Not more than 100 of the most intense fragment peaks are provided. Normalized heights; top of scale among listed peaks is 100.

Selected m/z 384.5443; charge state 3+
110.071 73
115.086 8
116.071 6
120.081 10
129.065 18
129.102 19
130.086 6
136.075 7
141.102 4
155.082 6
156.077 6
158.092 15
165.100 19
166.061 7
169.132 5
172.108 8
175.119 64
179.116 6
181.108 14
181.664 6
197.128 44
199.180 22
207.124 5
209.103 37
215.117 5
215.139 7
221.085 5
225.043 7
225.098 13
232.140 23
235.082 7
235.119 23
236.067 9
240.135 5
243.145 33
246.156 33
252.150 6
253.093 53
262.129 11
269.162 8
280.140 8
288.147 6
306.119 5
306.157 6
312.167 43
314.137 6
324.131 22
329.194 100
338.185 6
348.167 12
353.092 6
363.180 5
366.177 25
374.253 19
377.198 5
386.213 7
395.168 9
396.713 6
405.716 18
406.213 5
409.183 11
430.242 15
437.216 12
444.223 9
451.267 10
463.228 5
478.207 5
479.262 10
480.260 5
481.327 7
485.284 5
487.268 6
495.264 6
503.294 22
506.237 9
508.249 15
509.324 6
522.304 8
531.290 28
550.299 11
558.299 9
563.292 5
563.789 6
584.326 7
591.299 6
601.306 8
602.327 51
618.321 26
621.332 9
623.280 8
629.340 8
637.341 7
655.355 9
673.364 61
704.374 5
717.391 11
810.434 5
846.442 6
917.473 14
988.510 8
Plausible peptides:
1. LLDHAATTPGR 99%
Modifications: none
Formula: C49H82N16O16
Precursor mass error: +1.4 ppm
Bond coverage: 9 of 10
Measured neutral mass: 1150.611 Da
Order not shown by the fragments: none
Peak assignments: 110.071 -> imm(H); 155.082 -> internal PG; 158.092 -> y1-NH3; 165.100 -> y3++; 175.119 -> y1; 181.108 -> internal HA-CO; 199.180 -> a2; 209.103 -> internal HA; 215.117 -> y2-NH3; 225.098 -> internal DH-CO; 232.140 -> y2; 240.135 -> b4++; 253.093 -> internal DH; 280.140 -> internal HAA; 312.167 -> y3-NH3; 324.131 -> internal DHA; 329.194 -> y3; 366.177 -> internal LDH; 395.168 -> internal DHAA; 396.713 -> y8-H2O++; 405.716 -> y8++; 430.242 -> y4; 437.216 -> internal LDHA; 451.267 -> a4; 463.228 -> y9++; 479.262 -> b4; 522.304 -> a5; 531.290 -> y5; 550.299 -> b5; 602.327 -> y6; 621.332 -> b6; 655.355 -> y7-H2O; 673.364 -> y7; 704.374 -> b7-H2O
Probable co-eluting peptide: EIAPHAAEVDEKAR, 4+, precursor 384.70. Ions: 246.156 -> y2; 374.253 -> y3; 503.294 -> y4; 618.321 -> y5; 717.391 -> y6; 917.473 -> y8; 988.510 -> y9

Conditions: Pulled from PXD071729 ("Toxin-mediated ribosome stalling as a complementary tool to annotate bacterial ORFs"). Organism: Mycobacterium tuberculosis H37Rv. Enzymatic digestion was performed using trypsin. The peptides were measured on Orbitrap Eclipse.